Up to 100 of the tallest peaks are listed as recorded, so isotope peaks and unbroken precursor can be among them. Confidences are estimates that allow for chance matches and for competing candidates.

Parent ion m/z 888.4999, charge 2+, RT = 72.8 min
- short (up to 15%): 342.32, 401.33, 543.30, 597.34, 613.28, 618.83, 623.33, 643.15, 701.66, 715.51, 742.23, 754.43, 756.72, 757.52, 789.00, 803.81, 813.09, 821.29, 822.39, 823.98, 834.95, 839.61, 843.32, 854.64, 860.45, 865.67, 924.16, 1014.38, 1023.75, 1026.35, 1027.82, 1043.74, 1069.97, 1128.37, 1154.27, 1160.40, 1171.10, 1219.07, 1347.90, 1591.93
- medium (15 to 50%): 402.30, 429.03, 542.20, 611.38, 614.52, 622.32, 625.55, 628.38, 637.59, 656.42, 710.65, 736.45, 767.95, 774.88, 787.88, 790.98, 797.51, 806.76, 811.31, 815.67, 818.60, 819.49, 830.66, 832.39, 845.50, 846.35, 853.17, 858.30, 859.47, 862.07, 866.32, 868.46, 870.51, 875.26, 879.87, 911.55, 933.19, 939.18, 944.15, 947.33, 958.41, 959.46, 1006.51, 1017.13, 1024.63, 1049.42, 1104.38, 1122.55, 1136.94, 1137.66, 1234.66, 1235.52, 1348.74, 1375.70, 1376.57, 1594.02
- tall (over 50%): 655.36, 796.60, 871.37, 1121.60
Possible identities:
  SPPFLIYQESNVIIR, probability 0.98
Modifications: none; Share of listed intensity explained: 30%; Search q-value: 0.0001; Residues the ladder does not order: S1-P2, P3-F4, E9-S10, N11-V12, I13-R15
Peak labels: y3 401.33; b4 429.03; b5 542.20; b5 isotope 543.30; y5-NH3 597.34; y5 614.52; b6 655.36; b6 isotope 656.42; y13++ 796.60; y7 830.66; y8 958.41; y9 1121.60; y9 isotope 1122.55; y10 1234.66; y10 isotope 1235.52; b12 1375.70; b12 isotope 1376.57; y13 1591.93

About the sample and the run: Cells washed in phosphate buffer, sonicated, proteins precipitated with 2D Clean-Up kit, resuspended in urea buffer; label-free LC-MS/MS on Orbitrap Fusion. Conditions of this sample: organism: Azotobacter chroococcum; strain: NCIMB 8003; material: cells. Cleaved with trypsin. The measurements used Orbitrap Fusion as the mass spectrometer and CID for fragmentation. Fragment tolerance: 0.5 m/z.